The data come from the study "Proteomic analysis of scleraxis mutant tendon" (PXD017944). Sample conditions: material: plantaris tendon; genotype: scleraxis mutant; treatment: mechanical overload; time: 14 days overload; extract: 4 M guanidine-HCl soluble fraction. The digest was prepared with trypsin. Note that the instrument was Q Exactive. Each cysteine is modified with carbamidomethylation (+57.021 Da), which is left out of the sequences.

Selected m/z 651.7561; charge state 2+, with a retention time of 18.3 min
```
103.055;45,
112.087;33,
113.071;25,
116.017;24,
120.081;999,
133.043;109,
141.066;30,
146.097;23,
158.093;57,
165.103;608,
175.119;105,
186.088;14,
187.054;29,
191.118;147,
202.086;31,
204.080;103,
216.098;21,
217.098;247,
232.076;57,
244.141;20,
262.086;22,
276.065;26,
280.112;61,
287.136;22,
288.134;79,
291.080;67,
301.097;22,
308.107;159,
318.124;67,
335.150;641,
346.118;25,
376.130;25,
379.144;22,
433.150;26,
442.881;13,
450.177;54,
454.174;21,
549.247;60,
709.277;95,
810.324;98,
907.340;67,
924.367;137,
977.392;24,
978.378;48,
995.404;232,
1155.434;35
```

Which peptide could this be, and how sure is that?
1. FCANTCVDCR - 0.99

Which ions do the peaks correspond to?
* 120.08 = imm. F
* 335.15 = y2
* 995.40 = y8
* 308.11 = b2
* 924.37 = y7
* 133.04 = imm. C(cam)
* 175.12 = y1
* 204.08 = internal CA-CO
* 810.32 = y6
* 709.28 = y5
* 907.34 = y7-NH3
* 318.12 = y2-NH3
* 280.11 = a2
* 549.25 = y4
* 158.09 = y1-NH3
* 232.08 = internal CA
* 450.18 = y3
* 978.38 = y8-NH3
* 1155.43 = y9
* 112.09 = imm. R-NH3
* 276.07 = internal DC
* 433.15 = y3-NH3
* 376.13 = internal NTC
* 346.12 = internal CAN
* 977.39 = y8-H2O
* 262.09 = internal TC
* 379.14 = b3
* 287.14 = internal ANT
* 454.17 = y7-NH3++
* 216.10 = internal NT
* 186.09 = internal AN

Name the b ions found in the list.
b2 and b3.

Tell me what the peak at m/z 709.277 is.
The signal at m/z 709.277 corresponds to y5, namely the last 5 residues (CVDCR), charge 1+.

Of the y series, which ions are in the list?
y1, y2, y3, y4, y5, y6, y7, y8 and y9.

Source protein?
Four and a half LIM domains protein 1 (Fhl1, P97447), residues 35 to 44.